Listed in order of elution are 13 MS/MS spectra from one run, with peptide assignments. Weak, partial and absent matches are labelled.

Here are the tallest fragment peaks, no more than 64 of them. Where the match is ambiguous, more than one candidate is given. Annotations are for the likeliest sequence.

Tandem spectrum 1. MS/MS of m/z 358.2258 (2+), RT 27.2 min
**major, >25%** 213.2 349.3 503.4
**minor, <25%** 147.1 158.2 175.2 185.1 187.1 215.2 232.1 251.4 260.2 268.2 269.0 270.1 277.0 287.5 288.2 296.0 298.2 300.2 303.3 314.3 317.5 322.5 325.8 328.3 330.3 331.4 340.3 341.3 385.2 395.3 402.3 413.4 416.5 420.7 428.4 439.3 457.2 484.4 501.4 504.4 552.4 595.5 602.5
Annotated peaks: y2+ at 232.1 | y3+ at 303.3 | y4+ at 416.5 | y5+ at 503.4 | y6+ at 602.5 | b2+ at 213.2 | b3+ at 300.2 | y2-NH3+ at 215.2 | b4-H2O+ at 395.3 | a2+ at 185.1 | precursor-H2O++ at 349.3 | y5+ isotope at 504.4
Best candidate: IVSIAGR
Confidence: 90%
Competing matches: n/a
Explained intensity: 71%

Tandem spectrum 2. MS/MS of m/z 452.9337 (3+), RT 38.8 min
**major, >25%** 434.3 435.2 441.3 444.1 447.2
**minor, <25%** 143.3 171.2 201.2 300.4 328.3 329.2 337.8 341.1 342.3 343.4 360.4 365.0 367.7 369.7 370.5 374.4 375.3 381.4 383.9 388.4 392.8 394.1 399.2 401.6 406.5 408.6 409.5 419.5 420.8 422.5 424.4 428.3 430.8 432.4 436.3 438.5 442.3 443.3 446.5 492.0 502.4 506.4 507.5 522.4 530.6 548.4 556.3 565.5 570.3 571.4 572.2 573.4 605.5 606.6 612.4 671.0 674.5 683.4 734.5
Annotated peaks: y4+ at 374.4 | y5+ at 502.4 | y6+ at 573.4 | y7+ at 674.5 | y7++ at 337.8 | b6+ at 683.4 | b6++ at 342.3 | b7++ at 392.8 | b7-H2O++ at 383.9 | b8-H2O++ at 419.5 | b5+ or b11++ at 570.3 | precursor-H2O+++ at 447.2
Best candidate: DKLVNLTAQGVAK
Confidence: 70%
Competing matches: none of these [30%]

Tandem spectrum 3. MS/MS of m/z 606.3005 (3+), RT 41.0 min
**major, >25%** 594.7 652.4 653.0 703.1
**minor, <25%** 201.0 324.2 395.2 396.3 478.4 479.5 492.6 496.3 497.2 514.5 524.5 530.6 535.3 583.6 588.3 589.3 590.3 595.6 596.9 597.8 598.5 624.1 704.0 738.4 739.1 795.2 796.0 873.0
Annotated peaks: y12++ at 624.1 | y13++ at 652.4 | y15++ at 738.4 | y16++ at 795.2 | b5+ at 514.5 | y16-H2O+++ at 524.5 | b3-H2O+ at 324.2 | b5-H2O+ at 496.3 | y3-H2O+ or b4-H2O+ at 395.2 | y14++ or b15++ at 703.1 | b5-H2O+ isotope at 497.2
Best candidate: EVLATGGGM[+15.9949]ILGSDSHTR
Confidence: 90%
Competing matches: n/a
Explained intensity: 50%
Protein: Aconitate hydratase (SAMN02745229_03088, A0A1M6B4F6)
Protein positions: 145-162

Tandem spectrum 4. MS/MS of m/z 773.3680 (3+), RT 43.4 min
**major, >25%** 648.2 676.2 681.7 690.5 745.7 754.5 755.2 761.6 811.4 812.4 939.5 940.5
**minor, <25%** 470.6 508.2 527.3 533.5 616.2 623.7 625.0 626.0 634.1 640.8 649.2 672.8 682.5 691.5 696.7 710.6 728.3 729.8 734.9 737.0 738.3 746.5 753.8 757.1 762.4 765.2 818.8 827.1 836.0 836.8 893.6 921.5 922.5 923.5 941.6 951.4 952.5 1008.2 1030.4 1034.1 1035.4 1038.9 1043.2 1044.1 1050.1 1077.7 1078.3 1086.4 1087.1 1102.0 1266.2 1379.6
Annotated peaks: -
Best candidate: no peptide assigned

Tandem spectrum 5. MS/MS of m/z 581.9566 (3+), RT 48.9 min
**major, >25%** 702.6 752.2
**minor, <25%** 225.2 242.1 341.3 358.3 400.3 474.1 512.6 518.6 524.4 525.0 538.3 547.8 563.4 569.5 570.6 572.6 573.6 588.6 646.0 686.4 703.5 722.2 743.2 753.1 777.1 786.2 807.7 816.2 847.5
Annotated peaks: y11++ at 588.6 | y12++ at 646.0 | y13++ at 702.6 | y14++ at 752.2 | y15++ at 816.2 | b2+ at 242.1 | b3+ at 341.3 | b5+ at 569.5 | b2-NH3+ at 225.2
Best candidate: IQVIDGGDVSEHAFEK
Confidence: 90%
Competing matches: n/a
Explained intensity: 72%
Protein: Leucine--tRNA ligase (leuS, A0A1M6BID4)
Protein positions: 359-374

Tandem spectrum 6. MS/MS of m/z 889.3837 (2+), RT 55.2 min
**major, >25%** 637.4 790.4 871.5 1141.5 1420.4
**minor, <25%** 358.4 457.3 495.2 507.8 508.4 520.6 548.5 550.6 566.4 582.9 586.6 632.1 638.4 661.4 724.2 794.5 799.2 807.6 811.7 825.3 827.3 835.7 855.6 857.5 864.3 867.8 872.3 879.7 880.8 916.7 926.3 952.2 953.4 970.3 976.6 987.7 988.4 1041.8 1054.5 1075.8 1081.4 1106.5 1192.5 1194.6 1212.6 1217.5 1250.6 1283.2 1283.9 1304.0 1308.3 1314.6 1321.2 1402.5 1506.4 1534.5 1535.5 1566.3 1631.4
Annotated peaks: y7+ at 790.4 | y8+ at 953.4 | y10+ at 1212.6 | b5+ at 566.4 | b7+ at 825.3 | b8+ at 988.4 | b12+ at 1402.5 | y10-H2O+ at 1194.6 | b8-H2O+ at 970.3
Best candidate: YASDEMQYIVSDDNK
Confidence: 80%
Competing matches: none of these [20%]

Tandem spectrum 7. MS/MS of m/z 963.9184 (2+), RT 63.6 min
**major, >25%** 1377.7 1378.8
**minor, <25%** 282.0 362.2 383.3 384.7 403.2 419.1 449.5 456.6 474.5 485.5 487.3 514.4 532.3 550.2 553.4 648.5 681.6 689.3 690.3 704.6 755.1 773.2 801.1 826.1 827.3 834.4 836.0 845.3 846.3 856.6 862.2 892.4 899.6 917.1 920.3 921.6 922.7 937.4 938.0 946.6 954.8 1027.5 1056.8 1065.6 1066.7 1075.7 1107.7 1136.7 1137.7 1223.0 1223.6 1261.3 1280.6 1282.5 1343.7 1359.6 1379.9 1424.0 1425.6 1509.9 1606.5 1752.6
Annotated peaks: y3+ at 485.5 | y4+ at 648.5 | y6+ at 921.6 | y8+ at 1065.6 | y9+ at 1136.7 | y10+ at 1223.6 | y11+ at 1280.6 | y12+ at 1377.7 | y12++ at 689.3 | y13++ at 755.1 | y16++ at 899.6 | b4+ at 419.1 | b5+ at 550.2 | b9+ at 862.2 | y12-H2O+ at 1359.6 | b5-H2O+ at 532.3 | y6+ isotope at 922.7 | y8+ isotope at 1066.7 | y9+ isotope at 1137.7 | y12+ isotope at 1378.8
Best candidate: ETSTMPGSAGSSWYYFR
Confidence: 99%
Competing matches: n/a
Explained intensity: 60%
Protein: Leucine--tRNA ligase (leuS, A0A1M6BID4)
Protein positions: 491-507

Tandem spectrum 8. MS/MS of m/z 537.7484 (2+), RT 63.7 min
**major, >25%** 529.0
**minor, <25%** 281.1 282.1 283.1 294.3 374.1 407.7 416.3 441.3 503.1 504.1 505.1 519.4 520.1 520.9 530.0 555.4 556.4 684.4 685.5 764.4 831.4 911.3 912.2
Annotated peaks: y2+ at 294.3 | y3+ at 441.3 | y4+ at 555.4 | y5+ at 684.4 | y6+ at 831.4 | b4+ at 520.1 | b6-NH3+ at 764.4 | b7-NH3+ at 911.3 | precursor-H2O++ at 529.0 | y4+ isotope at 556.4 | b7-NH3+ isotope at 912.2
Best candidate: QDFENFFK
Confidence: 95%
Competing matches: n/a
Explained intensity: 79%
Protein: Methionine synthase (SAMN02745229_03604, A0A1M6DX32)
Protein positions: 4-11

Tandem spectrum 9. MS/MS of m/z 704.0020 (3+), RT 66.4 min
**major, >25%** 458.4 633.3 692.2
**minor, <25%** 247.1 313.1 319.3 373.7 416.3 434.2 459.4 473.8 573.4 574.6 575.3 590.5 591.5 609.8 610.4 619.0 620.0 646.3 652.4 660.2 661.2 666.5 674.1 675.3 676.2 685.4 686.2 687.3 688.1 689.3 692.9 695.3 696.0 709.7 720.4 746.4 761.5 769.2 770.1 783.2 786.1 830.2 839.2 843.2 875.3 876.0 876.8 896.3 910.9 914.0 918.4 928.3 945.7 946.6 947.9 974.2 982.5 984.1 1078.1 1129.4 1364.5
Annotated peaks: y3+ at 319.3 | y4+ at 434.2 | y7+ at 746.4 | y7++ at 373.7 | y13++ at 666.5 | b6+ at 692.2 | b12++ at 619.0 | b13+ at 1364.5 | b16++ at 839.2 | b17++ at 896.3 | y9-NH3+ at 928.3 | y16-H2O++ at 786.1 | b12-H2O++ at 609.8 | y11++ or b11-H2O++ at 574.6 | b6-H2O+ or b13-H2O++ at 674.1
Best candidate: EYDNAVSALSDAQAQLDTAK
Confidence: 90%
Competing matches: n/a
Explained intensity: 35%
Protein: Multidrug resistance efflux pump (SAMN02745229_00977, A0A1M5WAN8)
Protein positions: 341-360

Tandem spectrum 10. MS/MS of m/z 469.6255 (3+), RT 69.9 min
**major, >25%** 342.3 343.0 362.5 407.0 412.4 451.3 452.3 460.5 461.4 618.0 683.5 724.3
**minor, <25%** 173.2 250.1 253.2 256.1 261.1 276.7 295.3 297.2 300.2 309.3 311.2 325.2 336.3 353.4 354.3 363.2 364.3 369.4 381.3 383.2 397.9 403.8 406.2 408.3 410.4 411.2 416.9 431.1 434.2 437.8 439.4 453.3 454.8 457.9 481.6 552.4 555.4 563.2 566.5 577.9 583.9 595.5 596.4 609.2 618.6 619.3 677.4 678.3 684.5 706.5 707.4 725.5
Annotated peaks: y6+ at 683.5 | y6++ at 342.3 | y7++ at 407.0 | y11++ at 618.0 | b2+ at 173.2 | b4+ at 369.4 | b6+ at 595.5 | b7+ at 724.3 | b7++ at 362.5 | b6+ isotope at 596.4 | y6+ isotope at 684.5
Best candidate: ATPVLLEPIVNLK
Confidence: 90%
Competing matches: n/a
Explained intensity: 39%
Protein: Elongation factor G (SAMN02745229_02341, A0A1M5ZJ88)
Protein positions: 590-602

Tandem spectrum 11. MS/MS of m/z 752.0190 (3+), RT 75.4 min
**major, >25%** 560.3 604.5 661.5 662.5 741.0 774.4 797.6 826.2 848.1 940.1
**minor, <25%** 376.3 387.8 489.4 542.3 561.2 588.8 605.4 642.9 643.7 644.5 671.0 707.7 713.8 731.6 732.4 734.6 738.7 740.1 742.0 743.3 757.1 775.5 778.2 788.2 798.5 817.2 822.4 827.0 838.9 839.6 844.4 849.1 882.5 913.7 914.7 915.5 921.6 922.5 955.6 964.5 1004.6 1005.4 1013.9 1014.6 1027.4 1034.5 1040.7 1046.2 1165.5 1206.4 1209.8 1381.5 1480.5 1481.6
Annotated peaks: y3+ at 376.3 | y4+ at 489.4 | y5+ at 604.5 | y6+ at 661.5 | y7+ at 774.4 | y7++ at 387.8 | y11++ at 588.8 | y15++ at 848.1 | y16++ at 913.7 | y18++ at 1013.9 | b5+ at 560.3 | b8+ at 915.5 | b12+ at 1381.5 | b13+ at 1480.5 | b13++ at 741.0 | b14++ at 797.6 | b15++ at 826.2 | b17++ at 940.1 | b19++ at 1040.7 | y6-NH3+ at 644.5 | y15-H2O++ at 838.9 | y18-H2O++ at 1004.6 | b5-H2O+ at 542.3 | b5+ isotope at 561.2 | y6+ isotope at 662.5 | y7+ isotope at 775.5 | b13+ isotope at 1481.6
Best candidate: VEVTMPEEYMGDVIGDINSR
Confidence: 99%
Competing matches: n/a
Explained intensity: 75%

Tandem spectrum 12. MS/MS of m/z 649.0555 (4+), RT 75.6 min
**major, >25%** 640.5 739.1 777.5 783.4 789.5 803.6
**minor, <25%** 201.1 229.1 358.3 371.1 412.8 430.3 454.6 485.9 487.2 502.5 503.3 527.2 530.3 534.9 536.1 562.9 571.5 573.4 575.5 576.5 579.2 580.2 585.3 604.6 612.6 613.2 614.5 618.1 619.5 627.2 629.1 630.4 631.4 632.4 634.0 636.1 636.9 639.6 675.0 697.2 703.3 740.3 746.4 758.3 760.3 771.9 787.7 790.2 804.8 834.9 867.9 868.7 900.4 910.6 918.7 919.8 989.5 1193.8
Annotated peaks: y10++ at 639.6 | y11++ at 675.0 | y12++ at 739.1 | y13++ at 803.6 | y14++ at 867.9 | y14+++ at 579.2 | y15++ at 918.7 | y20+++ at 789.5 | b2+ at 229.1 | b3+ at 358.3 | b4+ at 487.2 | b7+ at 758.3 | b16++ at 900.4 | y18-H2O+++ at 697.2 | b6-H2O+ at 627.2 | a2+ at 201.1
Best candidate: DIEEGTLTEEQAQELIDHFTM[+15.9949]K
Confidence: 98%
Competing matches: n/a
Explained intensity: 38%
Protein: Formate acetyltransferase (SAMN02745229_02783, A0A1M5ZWD1)
Protein positions: 293-314

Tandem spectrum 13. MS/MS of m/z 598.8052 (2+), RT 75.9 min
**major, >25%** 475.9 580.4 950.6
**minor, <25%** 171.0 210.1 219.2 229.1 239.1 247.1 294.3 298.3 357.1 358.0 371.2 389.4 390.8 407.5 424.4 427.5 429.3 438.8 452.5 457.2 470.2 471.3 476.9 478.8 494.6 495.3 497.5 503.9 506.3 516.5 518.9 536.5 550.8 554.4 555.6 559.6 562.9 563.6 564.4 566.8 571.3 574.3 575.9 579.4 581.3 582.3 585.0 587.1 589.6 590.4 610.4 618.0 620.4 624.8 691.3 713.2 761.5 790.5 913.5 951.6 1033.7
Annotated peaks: y2+ at 294.3 | y3+ at 407.5 | y7++ at 427.5 | y8+ at 950.6 | y8++ at 475.9 | b2+ at 247.1 | b7+ at 790.5 | b2-H2O+ at 229.1 | a2+ at 219.2 | y8+ isotope at 951.6
Best candidate: DMPEFGIIFK
Confidence: 30%
Competing matches: none of these [70%]

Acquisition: Seven gut bacterial species were grown in YCFA medium with wheat straw fiber or fructose as single cultures, pairwise cultures and four-member consortia to test how community partners reshape each species' proteome. Cell pellets and culture supernatants were profiled by GeLC-MS/MS or fractionated shotgun proteomics. Peptides were generated by digestion with trypsin. Acquired with CID fragmentation. MS2 resolution: low (0.5 m/z tolerance).